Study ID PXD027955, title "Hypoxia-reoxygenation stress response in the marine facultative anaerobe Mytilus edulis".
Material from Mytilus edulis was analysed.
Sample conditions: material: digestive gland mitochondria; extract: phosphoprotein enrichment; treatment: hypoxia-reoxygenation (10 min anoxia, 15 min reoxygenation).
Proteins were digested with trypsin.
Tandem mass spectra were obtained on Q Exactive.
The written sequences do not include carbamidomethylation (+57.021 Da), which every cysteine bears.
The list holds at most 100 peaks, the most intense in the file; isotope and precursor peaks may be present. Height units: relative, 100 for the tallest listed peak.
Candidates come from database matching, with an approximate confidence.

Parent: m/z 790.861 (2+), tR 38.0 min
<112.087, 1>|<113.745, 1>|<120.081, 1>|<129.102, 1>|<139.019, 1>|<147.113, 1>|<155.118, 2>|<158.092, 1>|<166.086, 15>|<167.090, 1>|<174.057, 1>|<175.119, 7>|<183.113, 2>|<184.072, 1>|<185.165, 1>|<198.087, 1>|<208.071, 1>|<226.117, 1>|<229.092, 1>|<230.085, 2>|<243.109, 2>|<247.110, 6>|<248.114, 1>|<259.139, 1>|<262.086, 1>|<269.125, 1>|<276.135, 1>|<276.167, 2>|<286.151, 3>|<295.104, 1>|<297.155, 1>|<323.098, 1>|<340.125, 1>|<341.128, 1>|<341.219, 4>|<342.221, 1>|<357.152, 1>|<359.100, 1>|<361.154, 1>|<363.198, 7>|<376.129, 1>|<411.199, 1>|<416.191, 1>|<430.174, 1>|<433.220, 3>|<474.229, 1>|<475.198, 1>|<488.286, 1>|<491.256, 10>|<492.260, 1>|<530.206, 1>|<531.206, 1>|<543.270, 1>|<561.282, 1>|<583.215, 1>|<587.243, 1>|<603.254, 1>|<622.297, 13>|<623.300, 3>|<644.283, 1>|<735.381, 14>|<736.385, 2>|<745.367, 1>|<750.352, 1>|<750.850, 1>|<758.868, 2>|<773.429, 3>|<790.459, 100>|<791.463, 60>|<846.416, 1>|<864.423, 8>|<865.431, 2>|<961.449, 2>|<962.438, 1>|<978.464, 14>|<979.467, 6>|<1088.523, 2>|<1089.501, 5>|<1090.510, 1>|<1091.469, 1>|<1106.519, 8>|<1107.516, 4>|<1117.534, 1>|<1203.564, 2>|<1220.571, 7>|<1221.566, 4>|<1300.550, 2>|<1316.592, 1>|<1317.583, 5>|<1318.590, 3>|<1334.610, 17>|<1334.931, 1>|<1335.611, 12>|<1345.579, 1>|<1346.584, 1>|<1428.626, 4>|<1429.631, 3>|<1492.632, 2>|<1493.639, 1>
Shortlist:
  VM(+15.99)NNQNELMQSTR [secure]
Mods: oxidation on M2 | Elemental formula: C61H105N21O24S2 | Backbone bonds with an ion: 11 of 12 | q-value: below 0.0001 | Protein match: LMAN1 (MEDL_54043, A0A8S3U7N4) | Position in protein: 382-394 | Neutral mass: 1579.707 Da
Peak annotations: y1 (175.119), y2 (276.167), y3 (363.198), y4 (491.256), y5 (622.297), y6 (735.381), y7 (864.423), y8 (978.464), y9 (1106.519), y10 (1220.571), y11 (1334.610), b2 (247.110), b3 (361.154), b4 (475.198), b5 (603.254), y1-NH3 (158.092), y2-NH3 (259.139), y4-NH3 (474.229), y7-H2O (846.416), y9-H2O (1088.523), y9-NH3 (1089.501), y11-H2O (1316.592), y11-NH3 (1317.583), b2-CH4SO (183.113), b3-CH4SO (297.155), b4-CH4SO (411.199), NN internal (229.092), NQ internal (243.109), M(+15.99)N internal (262.086), NNQ internal (357.152), M(+15.99)NN internal (376.129), immonium R-NH3 (112.087), b2 13C (248.114), y4 13C (492.260), y5 13C (623.300), y6 13C (736.385), y7 13C (865.431), y8 13C (979.467), y9-NH3 13C (1090.510), y9 13C (1107.516), y10 13C (1221.566), y11-NH3 13C (1318.590), y11 13C (1335.611)